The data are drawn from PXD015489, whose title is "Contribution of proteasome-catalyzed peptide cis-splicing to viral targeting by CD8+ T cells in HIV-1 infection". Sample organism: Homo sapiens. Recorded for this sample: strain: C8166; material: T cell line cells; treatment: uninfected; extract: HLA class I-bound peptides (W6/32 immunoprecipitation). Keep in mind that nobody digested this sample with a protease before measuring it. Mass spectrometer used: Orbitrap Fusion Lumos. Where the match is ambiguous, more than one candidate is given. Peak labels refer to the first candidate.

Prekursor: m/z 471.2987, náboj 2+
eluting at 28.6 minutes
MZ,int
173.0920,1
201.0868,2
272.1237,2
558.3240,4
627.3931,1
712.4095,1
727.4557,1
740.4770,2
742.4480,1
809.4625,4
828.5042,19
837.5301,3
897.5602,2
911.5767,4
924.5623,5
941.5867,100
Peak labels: {"627.3931": "y5-NH3", "740.4770": "y6-NH3", "837.5301": "y7-NH3", "941.5867": "parent"}
Interpretation: SPLVRRTL
ID confidence: 60%
Alternatives: anything else (40%)